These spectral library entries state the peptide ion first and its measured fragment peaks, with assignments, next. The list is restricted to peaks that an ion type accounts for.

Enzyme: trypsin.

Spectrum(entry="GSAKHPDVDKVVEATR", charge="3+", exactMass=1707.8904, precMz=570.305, peaks=[(131.0809, 3, "internal SA-CO"), (159.0761, 7, "internal SA"), (171.1484, 6, "internal VV-CO"), (175.1193, 23, "y1+"), (198.0866, 3, "b3-H2O+"), (199.1434, 3, "internal VV"), (200.1396, 14, "internal AK"), (213.0866, 7, "internal PD"), (235.1182, 5, "internal HP"), (244.1284, 9, "internal DK"), (326.1809, 6, "b4-H2O+"), (344.1915, 3, "b4+"), (347.1668, 7, "b7++"), (401.7407, 13, "y7++"), (427.1823, 8, "internal PDVD"), (454.2142, 6, "b9++"), (463.2397, 37, "b5-H2O+"), (476.2452, 41, "y4+"), (481.2488, 11, "b5+"), (508.7921, 9, "y9++"), (518.2636, 25, "b10++"), (558.7901, 10, "b11-H2O++"), (564.6266, 11, "parent-NH3+++"), (567.7990, 21, "b11++"), (575.3135, 100, "y5+"), (614.8297, 49, "y11++"), (617.3317, 7, "b12++"), (674.3782, 64, "y6+"), (683.3577, 24, "y12++"), (693.3276, 12, "b7+"), (782.9220, 3, "y14++"), (792.3982, 9, "b8+"), (802.4736, 11, "y7+"), (907.4241, 17, "b9+"), (917.4944, 11, "y8+"), (1016.5693, 3, "y9+"), (1035.5171, 6, "b10+"), (1131.6082, 5, "y10+"), (1228.6492, 6, "y11+")])
ID confidence: 99%

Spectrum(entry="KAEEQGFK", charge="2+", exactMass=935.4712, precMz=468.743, peaks=[(84.0447, 4, "imm E-H2O"), (84.0814, 100, "imm K-NH3"), (101.0710, 4, "imm Q"), (101.1077, 7, "a1+"), (120.0813, 11, "imm F"), (129.1023, 100, "y1-H2O+"), (130.0865, 18, "y1-NH3+"), (147.1128, 36, "y1+"), (182.1293, 1, "b2-H2O+"), (183.1124, 6, "b2-NH3+"), (200.1393, 15, "b2+"), (240.1342, 2, "y4++"), (294.1812, 4, "y2+"), (351.2014, 6, "y3+"), (458.2234, 1, "b4+"), (459.7355, 6, "parent-H2O++"), (460.2298, 58, "parent-NH3++"), (462.2339, 4, "y4-NH3+"), (479.2596, 4, "y4+"), (608.3003, 6, "y5+"), (626.2785, 2, "b6-NH3+"), (643.3055, 4, "b6+"), (737.3458, 15, "y6+"), (790.3735, 6, "b7+"), (808.3834, 28, "y7+")])
ID confidence: 99%

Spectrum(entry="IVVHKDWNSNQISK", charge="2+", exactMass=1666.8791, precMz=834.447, peaks=[(129.1023, 25, "y1-H2O+"), (130.0854, 4, "y1-NH3+"), (147.1122, 12, "y1+"), (185.1646, 27, "a2+"), (209.1391, 10, "internal VH-CO"), (213.1594, 40, "b2+"), (234.1448, 40, "y2+"), (237.1348, 22, "internal VH"), (266.1605, 22, "internal HK"), (347.2283, 13, "y3+"), (365.2295, 4, "internal VHK"), (421.2919, 19, "a4+"), (449.2860, 32, "b4+"), (577.3831, 18, "b5+"), (597.3027, 3, "b10++"), (610.3026, 12, "y10++"), (652.3257, 4, "b11-H2O++"), (652.8192, 14, "b11-NH3++"), (661.3367, 23, "b11++"), (670.3309, 3, "y11-NH3++"), (676.3584, 11, "y6+"), (678.8351, 100, "y11++"), (692.4069, 13, "b6+"), (709.3638, 6, "b12-NH3++"), (717.8735, 12, "b12++"), (719.8609, 4, "y12-NH3++"), (728.3704, 56, "y12++"), (761.3888, 4, "b13++"), (777.9102, 18, "y13++"), (790.3966, 15, "y7+"), (825.4485, 21, "parent-H2O++"), (825.9315, 37, "parent-NH3++"), (976.4796, 22, "y8+"), (992.5179, 9, "b8+"), (1091.5088, 67, "y9+"), (1193.5938, 4, "b10+"), (1219.6036, 54, "y10+"), (1321.6420, 13, "b11+"), (1356.6693, 27, "y11+"), (1434.7318, 15, "b12+"), (1455.7355, 5, "y12+")])
ID confidence: 99%

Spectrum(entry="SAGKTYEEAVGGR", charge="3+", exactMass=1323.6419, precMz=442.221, peaks=[(101.0709, 5, "internal AG-CO"), (102.0552, 25, "imm E"), (129.0658, 5, "internal AG"), (129.1022, 100, "internal VG-CO"), (131.0813, 58, "a2+"), (136.0755, 47, "imm Y"), (143.1175, 11, "internal AV-CO"), (157.0968, 3, "internal VG"), (158.0917, 7, "y1-NH3+"), (159.0764, 31, "b2+"), (171.1124, 5, "internal AV"), (175.1189, 22, "y1+"), (186.1236, 21, "internal GK"), (194.6181, 6, "y4++"), (232.1390, 5, "y2+"), (237.1226, 7, "internal TY-CO"), (265.1177, 7, "internal TY"), (272.1341, 6, "y3-NH3+"), (289.1611, 67, "y3+"), (371.2002, 3, "y4-NH3+"), (388.2301, 45, "y4+"), (433.7010, 13, "b8++"), (459.2679, 32, "y5+"), (555.2722, 4, "y10++"), (574.7848, 5, "y11-H2O++"), (583.7940, 8, "y11++"), (588.3100, 16, "y6+"), (619.3143, 3, "y12++"), (717.3486, 7, "y7+"), (737.3429, 7, "b7+"), (866.3799, 7, "b8+"), (880.4153, 8, "y8+"), (937.4177, 6, "b9+"), (981.4679, 14, "y9+")])
ID confidence: 99%